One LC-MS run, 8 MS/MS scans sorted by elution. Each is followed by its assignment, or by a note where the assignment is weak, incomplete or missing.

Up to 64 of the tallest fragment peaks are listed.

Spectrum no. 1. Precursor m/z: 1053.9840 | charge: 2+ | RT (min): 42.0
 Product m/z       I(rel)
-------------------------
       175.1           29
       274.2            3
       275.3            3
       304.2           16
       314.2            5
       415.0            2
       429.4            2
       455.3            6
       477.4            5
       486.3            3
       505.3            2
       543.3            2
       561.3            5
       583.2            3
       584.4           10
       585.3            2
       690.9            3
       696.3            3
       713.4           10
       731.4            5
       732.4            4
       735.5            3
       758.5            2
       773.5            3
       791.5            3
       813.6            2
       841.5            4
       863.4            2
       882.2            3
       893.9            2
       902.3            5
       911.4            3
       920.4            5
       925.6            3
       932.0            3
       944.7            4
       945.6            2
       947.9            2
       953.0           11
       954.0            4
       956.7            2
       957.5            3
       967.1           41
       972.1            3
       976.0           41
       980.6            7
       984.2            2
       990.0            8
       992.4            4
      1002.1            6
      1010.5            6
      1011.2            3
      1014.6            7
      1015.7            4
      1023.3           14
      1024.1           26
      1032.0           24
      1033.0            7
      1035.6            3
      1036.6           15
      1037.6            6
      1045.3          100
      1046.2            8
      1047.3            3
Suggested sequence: ALNREEQPVQETEQEER plus a sodium ion in place of a proton (+21.982 Da), site not determined
Est. probability: 90%
Other candidates: none close
Assignments: 1045.3 [p-H2O(2+)], 967.1 [b16(2+)], 175.1 [y1], 304.2 [y2], 953.0 [y15-H2O(2+)], 713.4 [b6], 584.4 [b5], 1037.6 [b9], 455.3 [b4], 561.3 [y4], 841.5 [b7], 696.3 [b6-NH3], 543.3 [y4-H2O]

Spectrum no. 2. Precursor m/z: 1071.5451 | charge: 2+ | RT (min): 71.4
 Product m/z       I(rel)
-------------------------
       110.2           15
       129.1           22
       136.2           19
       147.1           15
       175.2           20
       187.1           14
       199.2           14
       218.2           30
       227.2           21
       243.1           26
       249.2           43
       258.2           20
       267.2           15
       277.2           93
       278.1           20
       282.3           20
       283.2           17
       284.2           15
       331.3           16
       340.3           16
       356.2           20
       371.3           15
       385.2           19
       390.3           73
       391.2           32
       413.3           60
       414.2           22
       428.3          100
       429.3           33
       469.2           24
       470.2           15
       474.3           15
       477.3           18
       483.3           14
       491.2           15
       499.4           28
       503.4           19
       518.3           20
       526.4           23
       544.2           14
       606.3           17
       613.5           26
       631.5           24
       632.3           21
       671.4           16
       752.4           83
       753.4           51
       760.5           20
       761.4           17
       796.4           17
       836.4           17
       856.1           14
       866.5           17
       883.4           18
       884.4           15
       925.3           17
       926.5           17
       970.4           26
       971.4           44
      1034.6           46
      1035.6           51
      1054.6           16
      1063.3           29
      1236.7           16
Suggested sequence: YLLLQQFSN(deam)PANPEIHEK
Est. probability: 45%
Other candidates: YLLLQQ(deam)FSNPANPEIHEK 20%; YLLLQQFSNPAN(deam)PEIHEK 15%; YLLLQ(deam)QFSNPANPEIHEK 10%
The peaks do not settle the modification site.
Assignments, assuming the first: 277.2 [b2], 752.4 [y6], 390.3 [b3], 413.3 [y3], 753.4 [y6 M+1], 1034.6 [y9], 249.2 [a2], 613.5 [b5-H2O], 631.5 [b5], 526.4 [y4], 129.1 [y1-H2O], 414.2 [y3 M+1], 258.2 [y2-H2O], 503.4 [b4], 866.5 [y7], 1236.7 [y11], 110.2 [imm(H)], 147.1 [y1]

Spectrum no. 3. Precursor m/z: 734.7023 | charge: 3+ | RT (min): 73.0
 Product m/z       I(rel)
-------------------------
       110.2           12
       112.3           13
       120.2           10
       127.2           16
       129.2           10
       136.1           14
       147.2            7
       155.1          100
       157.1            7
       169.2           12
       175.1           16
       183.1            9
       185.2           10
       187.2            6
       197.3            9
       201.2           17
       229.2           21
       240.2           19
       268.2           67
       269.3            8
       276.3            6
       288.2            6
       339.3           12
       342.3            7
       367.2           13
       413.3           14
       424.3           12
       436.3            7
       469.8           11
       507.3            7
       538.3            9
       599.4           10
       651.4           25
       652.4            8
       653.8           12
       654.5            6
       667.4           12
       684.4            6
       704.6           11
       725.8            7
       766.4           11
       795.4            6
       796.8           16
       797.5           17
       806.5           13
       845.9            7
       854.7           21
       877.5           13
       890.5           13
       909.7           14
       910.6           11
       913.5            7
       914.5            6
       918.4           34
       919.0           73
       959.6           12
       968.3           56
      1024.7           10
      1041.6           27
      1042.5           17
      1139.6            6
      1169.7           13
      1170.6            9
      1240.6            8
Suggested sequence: (+26)-AGIVGADGQTHQGAFDLSYLR
Est. probability: 90%
Other candidates: none close
Assignments: 155.1 [b2], 268.2 [b3], 968.3 [y18(2+)], 918.4 [y17(2+)], 1041.6 [y9], 651.4 [y5], 854.7 [y15(2+)], 240.2 [a3], 1042.5 [y9 M+1], 796.8 [y14(2+)], 175.1 [y1], 127.2 [a2], 136.1 [imm(Y)], 367.2 [b4], 1169.7 [y10], 110.2 [imm(H)], 339.3 [a4], 667.4 [b8], 424.3 [b5], 653.8 [y11(2+)], 704.6 [y12(2+)], 766.4 [y6], 1024.7 [y19(2+)], 120.2 [imm(F)], 1170.6 [y10 M+1], 538.3 [y4], 652.4 [y5 M+1], 913.5 [y7], 436.3 [y11(3+)], 157.1 [y1-H2O], 288.2 [y2], 795.4 [b9]

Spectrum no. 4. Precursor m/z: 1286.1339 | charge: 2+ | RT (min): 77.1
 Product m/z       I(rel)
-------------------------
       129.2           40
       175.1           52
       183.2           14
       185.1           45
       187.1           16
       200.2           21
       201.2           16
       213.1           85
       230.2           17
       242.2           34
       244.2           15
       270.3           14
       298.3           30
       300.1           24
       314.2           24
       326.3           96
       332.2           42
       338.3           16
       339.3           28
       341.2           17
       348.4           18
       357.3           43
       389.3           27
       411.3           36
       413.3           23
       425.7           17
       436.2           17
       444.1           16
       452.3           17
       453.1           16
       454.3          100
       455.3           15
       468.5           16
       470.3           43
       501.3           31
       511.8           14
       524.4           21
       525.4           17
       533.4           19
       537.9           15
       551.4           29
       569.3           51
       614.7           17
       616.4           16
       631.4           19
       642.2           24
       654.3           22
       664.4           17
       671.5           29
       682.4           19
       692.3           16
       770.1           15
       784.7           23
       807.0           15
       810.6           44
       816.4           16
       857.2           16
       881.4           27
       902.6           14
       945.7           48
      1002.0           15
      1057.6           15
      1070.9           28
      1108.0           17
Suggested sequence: IVGSPDLKPETSESW(diox)ELGLYYR
Est. probability: 75%
Other candidates: none close
Assignments: 454.3 [b5], 213.1 [b2], 175.1 [y1], 569.3 [b6], 945.7 [y15(2+)], 185.1 [a2], 810.6 [b8], 357.3 [b4], 242.2 [a3], 501.3 [y3], 671.5 [y5], 551.4 [b6-H2O], 339.3 [b4-H2O], 881.4 [y14(2+)], 682.4 [b7], 436.2 [b5-H2O], 664.4 [b7-H2O], 338.3 [y2], 455.3 [b5 M+1], 1002.0 [y16(2+)], 270.3 [b3]

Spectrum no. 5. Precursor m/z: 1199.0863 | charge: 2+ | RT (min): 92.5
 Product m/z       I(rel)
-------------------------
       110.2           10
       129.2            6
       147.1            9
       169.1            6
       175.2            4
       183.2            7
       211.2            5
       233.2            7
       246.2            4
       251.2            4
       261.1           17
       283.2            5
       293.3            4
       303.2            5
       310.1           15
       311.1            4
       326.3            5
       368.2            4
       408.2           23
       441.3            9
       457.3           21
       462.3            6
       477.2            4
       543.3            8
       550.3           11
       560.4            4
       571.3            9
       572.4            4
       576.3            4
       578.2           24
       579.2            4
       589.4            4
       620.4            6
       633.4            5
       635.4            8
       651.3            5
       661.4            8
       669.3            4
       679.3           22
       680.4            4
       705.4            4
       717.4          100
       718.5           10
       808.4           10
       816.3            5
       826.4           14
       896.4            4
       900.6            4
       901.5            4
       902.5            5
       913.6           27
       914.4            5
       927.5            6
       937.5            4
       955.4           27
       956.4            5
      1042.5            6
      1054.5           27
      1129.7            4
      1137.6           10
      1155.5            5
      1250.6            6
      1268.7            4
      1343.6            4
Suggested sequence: (+26)-ALDDHTFEVTLSEPVPYFYK
Est. probability: 90%
Other candidates: none close
Assignments: 717.4 [y5], 913.6 [y7], 1054.5 [b9], 955.4 [b8], 578.2 [b5], 679.3 [b6], 457.3 [y3], 310.1 [y2], 826.4 [b7], 550.3 [a5], 1137.6 [b10-H2O], 718.5 [y5 M+1], 110.2 [imm(H)], 808.4 [b7-H2O], 441.3 [b4], 147.1 [y1], 661.4 [b6-H2O], 183.2 [a2], 1250.6 [b11-H2O], 129.2 [y1-H2O], 620.4 [y4], 927.5 [a8], 1042.5 [y8], 1155.5 [b10], 956.4 [b8 M+1], 914.4 [y7 M+1], 816.3 [y6], 326.3 [b3], 211.2 [b2], 651.3 [a6], 937.5 [b8-H2O], 1343.6 [y11], 579.2 [b5 M+1], 680.4 [b6 M+1], 1268.7 [b11], 896.4 [y7-NH3]

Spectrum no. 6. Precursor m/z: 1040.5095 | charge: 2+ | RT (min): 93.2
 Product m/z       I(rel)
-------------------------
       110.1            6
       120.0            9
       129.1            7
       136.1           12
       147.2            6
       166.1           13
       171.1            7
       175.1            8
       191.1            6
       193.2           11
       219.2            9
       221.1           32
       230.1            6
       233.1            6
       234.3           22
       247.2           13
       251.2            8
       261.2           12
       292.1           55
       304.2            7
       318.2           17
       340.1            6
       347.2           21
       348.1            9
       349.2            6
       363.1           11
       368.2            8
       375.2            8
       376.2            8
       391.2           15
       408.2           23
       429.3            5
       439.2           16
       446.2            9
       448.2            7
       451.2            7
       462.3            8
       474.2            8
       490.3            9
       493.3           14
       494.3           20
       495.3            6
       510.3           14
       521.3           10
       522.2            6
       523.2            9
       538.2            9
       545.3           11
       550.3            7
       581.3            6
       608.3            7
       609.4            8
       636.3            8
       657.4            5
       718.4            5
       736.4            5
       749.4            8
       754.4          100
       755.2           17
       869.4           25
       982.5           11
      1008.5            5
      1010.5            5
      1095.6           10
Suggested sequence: GYAVM(ox)AN(deam)GGFLIDPYFISK
Est. probability: 95%
Other candidates: none close
Assignments: 754.4 [y6], 292.1 [b3], 221.1 [b2], 869.4 [y7], 234.3 [y2], 347.2 [y3], 494.3 [y4], 755.2 [y6 M+1], 391.2 [b4], 510.3 [a5], 136.1 [imm(Y)], 363.1 [a4], 982.5 [y8], 193.2 [a2], 1095.6 [y9], 120.0 [imm(F)], 538.2 [b5], 609.4 [b6], 129.1 [y1-H2O], 495.3 [y4 M+1], 147.2 [y1], 581.3 [a6], 657.4 [y5]

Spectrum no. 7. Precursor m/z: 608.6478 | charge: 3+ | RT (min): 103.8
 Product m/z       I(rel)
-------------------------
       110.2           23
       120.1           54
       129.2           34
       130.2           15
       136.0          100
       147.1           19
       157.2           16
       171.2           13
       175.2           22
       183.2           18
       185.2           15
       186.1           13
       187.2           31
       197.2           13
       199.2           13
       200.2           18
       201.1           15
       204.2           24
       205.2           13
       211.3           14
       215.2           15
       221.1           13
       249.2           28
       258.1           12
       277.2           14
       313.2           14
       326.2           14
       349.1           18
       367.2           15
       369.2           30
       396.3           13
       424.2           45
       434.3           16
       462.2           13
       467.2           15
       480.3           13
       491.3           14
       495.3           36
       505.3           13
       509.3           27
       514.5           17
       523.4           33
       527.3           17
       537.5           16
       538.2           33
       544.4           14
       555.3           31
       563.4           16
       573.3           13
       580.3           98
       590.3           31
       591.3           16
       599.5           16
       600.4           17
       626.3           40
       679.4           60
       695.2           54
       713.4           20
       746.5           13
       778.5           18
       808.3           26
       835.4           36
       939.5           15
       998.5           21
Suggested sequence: (+26)-LNDWASIYGVVGVGYGK
Est. probability: 60%
Other candidates: (+26)-INDWASIYGVVGVGYGK 25%
Leucine and isoleucine cannot be told apart here.
Assignments, assuming the first: 136.0 [imm(Y)], 580.3 [y6], 679.4 [y7], 424.2 [y4], 626.3 [b5], 835.4 [y9], 495.3 [b8(2+)], 129.2 [y1-H2O], 538.2 [b4-NH3], 523.4 [y5], 555.3 [b4], 369.2 [b3], 204.2 [y2], 998.5 [y10], 713.4 [b6], 147.1 [y1], 778.5 [y8], 527.3 [a4], 367.2 [y3], 573.3 [b10(2+)], 505.3 [y5-H2O]

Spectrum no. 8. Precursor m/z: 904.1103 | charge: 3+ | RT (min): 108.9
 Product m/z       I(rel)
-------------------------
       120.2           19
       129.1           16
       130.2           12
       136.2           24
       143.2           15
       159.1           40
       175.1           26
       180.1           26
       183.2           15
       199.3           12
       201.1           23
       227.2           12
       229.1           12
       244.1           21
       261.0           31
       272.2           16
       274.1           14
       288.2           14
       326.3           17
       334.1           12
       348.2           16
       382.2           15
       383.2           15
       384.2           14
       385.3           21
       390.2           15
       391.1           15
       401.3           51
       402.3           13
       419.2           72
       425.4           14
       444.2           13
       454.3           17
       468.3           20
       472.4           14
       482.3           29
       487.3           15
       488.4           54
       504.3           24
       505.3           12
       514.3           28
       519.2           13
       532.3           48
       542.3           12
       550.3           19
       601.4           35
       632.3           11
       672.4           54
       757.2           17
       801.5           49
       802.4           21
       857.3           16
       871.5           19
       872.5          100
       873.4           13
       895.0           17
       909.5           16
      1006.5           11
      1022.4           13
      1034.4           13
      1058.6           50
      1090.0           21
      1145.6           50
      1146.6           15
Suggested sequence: LM(ox)SAIPLN(deam)GVC(cam)DNYSWAEAISLLR
Est. probability: 90%
Other candidates: LM(ox)SAIPLNGVC(cam)DN(deam)YSWAEAISLLR 5%
The peaks do not settle the modification site.
Assignments, assuming the first: 872.5 [y8], 419.2 [b4], 488.4 [y4], 672.4 [y6], 401.3 [y3], 1058.6 [y9], 1145.6 [y10], 801.5 [y7], 532.3 [b5], 159.1 [imm(W)], 601.4 [y5], 261.0 [b2], 514.3 [b5-H2O], 175.1 [y1], 504.3 [a5], 136.2 [imm(Y)], 1090.0 [y19(2+)], 802.4 [y7 M+1], 857.3 [b8], 348.2 [b3], 288.2 [y2], 402.3 [y3 M+1], 873.4 [y8 M+1]

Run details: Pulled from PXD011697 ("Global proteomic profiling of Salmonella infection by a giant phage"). Recorded for this sample: organism: Salmonella enterica serovar Typhimurium; material: cells; medium: M9CA medium with glucose. Protease used: trypsin. The instrument in this experiment was Orbitrap Fusion Lumos. Fragments were measured at unit resolution, so match them within 0.5 m/z.